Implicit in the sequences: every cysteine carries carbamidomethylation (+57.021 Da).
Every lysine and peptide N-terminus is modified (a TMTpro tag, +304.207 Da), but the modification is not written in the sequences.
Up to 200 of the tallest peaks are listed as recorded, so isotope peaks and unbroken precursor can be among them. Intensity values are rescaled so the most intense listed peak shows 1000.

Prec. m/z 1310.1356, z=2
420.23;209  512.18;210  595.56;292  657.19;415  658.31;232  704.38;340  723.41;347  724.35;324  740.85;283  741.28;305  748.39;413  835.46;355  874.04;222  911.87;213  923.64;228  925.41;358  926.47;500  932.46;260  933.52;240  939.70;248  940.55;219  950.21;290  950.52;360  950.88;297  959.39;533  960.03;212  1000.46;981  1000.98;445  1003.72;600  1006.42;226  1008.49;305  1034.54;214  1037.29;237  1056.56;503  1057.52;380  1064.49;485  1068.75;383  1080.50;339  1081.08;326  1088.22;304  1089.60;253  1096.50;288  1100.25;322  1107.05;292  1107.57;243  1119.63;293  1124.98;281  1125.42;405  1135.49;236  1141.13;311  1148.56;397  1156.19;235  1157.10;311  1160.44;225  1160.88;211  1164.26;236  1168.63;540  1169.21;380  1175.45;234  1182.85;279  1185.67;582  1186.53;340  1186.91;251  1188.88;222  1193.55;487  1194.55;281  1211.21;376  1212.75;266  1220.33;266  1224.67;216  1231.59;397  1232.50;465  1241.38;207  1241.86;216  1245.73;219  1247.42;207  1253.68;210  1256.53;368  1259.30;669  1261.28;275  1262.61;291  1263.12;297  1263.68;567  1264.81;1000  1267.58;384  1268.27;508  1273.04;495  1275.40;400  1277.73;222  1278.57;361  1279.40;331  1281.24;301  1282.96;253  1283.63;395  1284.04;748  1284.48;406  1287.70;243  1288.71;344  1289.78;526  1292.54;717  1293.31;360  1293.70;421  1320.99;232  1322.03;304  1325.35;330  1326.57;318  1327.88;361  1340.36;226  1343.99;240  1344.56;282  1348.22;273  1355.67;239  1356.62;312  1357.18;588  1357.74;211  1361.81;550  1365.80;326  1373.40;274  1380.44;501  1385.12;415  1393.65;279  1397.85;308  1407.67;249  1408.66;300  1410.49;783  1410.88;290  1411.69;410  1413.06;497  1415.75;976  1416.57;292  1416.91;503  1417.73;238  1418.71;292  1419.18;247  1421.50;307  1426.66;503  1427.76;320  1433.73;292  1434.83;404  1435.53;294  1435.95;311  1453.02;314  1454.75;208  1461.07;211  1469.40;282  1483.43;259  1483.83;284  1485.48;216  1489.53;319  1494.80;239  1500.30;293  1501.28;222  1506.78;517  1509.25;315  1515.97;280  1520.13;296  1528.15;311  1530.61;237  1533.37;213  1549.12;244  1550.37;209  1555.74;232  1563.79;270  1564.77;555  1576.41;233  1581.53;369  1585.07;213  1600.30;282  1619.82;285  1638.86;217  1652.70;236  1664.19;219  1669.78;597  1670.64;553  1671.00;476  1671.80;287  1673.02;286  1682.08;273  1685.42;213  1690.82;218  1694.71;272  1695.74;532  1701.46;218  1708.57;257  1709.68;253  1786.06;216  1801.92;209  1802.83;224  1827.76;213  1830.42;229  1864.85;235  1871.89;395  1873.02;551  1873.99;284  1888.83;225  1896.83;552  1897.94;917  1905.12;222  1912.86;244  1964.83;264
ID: DQTVSDNELQEMSDQGSK (99%)
Modified residues: only the fixed ones; Monoisotopic mass: 2618.2627 Da; Mass error: -2.3 ppm; Backbone bonds with an ion: 11 of 17; Protein: Clusterin (CLU, A0A5F7ZJ02); Species: Macaca mulatta; Measured neutral mass: 2618.257 Da; Cleavage: one end was not made by the enzyme; Stretches of unproven order: Q2-V4, L9-Q10, S13-D14, G16-K18
Peak labels: 420.23 -> b1 | 595.56 -> y3 | 723.41 -> y4 | 748.39 -> b4 | 835.46 -> b5 | 925.41 -> y6 | 932.46 -> b6-H2O | 950.52 -> b6 | 1056.56 -> y7 | 1057.52 -> y7 M+1 | 1064.49 -> b7 | 1175.45 -> b8-H2O | 1185.67 -> y8 | 1186.53 -> y8 M+1 | 1193.55 -> b8 | 1194.55 -> b8 M+1 | 1426.66 -> y10 | 1427.76 -> y10 M+1 | 1434.83 -> b10 | 1555.74 -> y11 | 1563.79 -> b11 | 1669.78 -> y12 | 1670.64 -> y12 M+1 | 1694.71 -> b12 | 1871.89 -> y14 | 1873.02 -> y14 M+1 | 1896.83 -> b14

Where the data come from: The sample comes from Macaca mulatta. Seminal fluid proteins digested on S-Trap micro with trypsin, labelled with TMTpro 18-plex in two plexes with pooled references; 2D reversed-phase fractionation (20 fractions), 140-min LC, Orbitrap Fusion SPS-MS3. Proteins were digested with trypsin. Mass spectrometer used: Orbitrap Fusion. The fragment scans are low resolution (about ±0.5 m/z).